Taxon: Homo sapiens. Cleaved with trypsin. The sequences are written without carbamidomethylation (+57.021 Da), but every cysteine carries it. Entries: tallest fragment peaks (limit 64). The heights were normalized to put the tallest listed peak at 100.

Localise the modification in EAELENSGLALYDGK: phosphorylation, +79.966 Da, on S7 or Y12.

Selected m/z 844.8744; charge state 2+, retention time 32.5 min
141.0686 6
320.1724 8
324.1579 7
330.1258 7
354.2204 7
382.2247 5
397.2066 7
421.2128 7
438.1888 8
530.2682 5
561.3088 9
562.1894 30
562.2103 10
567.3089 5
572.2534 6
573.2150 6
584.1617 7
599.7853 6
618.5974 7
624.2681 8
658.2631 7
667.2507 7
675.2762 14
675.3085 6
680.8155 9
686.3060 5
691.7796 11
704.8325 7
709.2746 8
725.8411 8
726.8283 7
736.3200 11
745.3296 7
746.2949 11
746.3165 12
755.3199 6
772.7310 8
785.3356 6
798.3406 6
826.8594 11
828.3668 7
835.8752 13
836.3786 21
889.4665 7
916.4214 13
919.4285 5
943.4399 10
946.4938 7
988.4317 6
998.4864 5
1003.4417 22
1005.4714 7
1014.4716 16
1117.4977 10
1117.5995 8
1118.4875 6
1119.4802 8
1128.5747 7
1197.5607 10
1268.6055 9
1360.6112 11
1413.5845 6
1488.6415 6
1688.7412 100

The assignment to Y12 agrees with y(4) at 562.1894, y(5) at 675.2762 and b(10) at 1014.4716, while the assignment to S7 does not. The answer is Y12, corresponding to EAELENSGLALY(ph)DGK.

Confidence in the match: very high
Peak identities:
562.1894,y(4)
675.2762,y(5)
746.3165,y(6)
916.4214,y(8)
1003.4417,y(9)
1117.4977,y(10)
1488.6415,y(13)
330.1258,b(3)
572.2534,b(5)
686.3060,b(6)
943.4399,b(9)
1014.4716,b(10)
736.3200,y(13)-NH3(2+)
755.3199,b(7)-H2O
835.8752,precursor-H2O(2+)
1688.7412,precursor
836.3786,precursor-H2O(2+) isotope